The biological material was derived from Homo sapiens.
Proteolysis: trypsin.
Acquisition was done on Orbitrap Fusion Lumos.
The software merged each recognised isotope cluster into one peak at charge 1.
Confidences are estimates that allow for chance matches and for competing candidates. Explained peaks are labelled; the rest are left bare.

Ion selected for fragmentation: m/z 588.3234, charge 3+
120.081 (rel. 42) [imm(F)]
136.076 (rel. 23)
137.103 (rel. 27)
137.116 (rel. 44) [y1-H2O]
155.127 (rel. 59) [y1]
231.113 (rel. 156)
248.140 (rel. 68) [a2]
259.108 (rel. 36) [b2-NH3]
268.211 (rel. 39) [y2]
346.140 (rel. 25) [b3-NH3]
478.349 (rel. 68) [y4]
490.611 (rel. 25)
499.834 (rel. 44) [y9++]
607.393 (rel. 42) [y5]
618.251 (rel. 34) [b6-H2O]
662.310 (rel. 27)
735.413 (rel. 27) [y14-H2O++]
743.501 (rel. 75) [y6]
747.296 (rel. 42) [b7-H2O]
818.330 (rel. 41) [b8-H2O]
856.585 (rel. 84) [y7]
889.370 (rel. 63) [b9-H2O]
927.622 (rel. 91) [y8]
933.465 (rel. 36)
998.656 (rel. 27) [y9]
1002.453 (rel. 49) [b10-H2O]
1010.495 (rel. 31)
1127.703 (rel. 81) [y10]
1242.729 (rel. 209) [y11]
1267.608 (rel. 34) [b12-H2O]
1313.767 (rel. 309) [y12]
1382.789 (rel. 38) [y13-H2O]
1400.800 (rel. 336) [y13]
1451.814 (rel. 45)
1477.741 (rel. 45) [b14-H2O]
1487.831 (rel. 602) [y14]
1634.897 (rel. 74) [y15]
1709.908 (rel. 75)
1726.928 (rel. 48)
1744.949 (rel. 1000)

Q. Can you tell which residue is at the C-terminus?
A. Lysine, symbol K.

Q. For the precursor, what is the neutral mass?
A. Result 1761.948 Da; calc: (m/z − 1.00728) × 3.

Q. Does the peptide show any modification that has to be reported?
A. Modified: yes (a heavy SILAC label on K11 and a heavy SILAC label on K16).

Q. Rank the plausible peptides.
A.
1) QFSSADEAALK[Label:13C(6)15N(2)]EPIIK[Label:13C(6)15N(2)] (99%)

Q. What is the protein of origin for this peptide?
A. Methylcrotonoyl-CoA carboxylase beta chain, mitochondrial (MCCC2, Q9HCC0), residues 496 to 511.

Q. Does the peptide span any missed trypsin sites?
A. None were missed.

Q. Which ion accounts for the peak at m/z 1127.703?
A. m/z 1127.703 represents y10, namely the last 10 residues (EAALKEPIIK), charge 1+.